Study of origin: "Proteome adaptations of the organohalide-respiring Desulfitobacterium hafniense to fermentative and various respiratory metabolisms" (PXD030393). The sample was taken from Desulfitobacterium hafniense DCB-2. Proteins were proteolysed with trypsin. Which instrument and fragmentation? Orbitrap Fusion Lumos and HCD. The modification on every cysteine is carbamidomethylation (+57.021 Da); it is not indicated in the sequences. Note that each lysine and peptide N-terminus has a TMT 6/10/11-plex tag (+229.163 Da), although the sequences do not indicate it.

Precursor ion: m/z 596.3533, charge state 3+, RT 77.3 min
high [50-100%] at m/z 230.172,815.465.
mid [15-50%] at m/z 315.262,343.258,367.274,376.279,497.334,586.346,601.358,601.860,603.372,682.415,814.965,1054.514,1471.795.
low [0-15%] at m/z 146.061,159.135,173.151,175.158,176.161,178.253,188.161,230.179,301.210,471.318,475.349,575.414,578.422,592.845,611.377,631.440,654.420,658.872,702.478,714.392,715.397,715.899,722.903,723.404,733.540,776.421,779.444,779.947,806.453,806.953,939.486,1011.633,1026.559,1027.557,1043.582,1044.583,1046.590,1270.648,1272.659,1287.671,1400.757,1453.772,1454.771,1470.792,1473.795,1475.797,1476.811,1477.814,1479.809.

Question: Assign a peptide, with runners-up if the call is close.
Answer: IQDW(kyn)YDKK
Confidence in the match: good

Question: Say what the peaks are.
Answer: 376.28 y1, 733.54 y2, 367.27 y2^2, 1011.63 y4, 601.36 y5^2, 658.87 y6^2, 722.90 y7^2, 343.26 b1, 471.32 b2, 586.35 b3, 776.42 b4, 939.49 b5, 1054.51 b6, 592.85 y5-17^2, 714.39 y7-17^2, 315.26 a1, 230.17 whole tag, 601.86 y5^2 13C, 723.40 y7^2 13C

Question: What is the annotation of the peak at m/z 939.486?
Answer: m/z 939.486 corresponds to b5, i.e. the first 5 residues (IQDWY), charge 1+.

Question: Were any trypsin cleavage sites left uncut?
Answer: The sequence shows 1: after K7.

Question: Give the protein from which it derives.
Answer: Keratin, type I cytoskeletal 9 (KRT9, P35527, Homo sapiens), residues 185 to 192.

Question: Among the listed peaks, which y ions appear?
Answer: y1, y2, y4, y5, y6 and y7.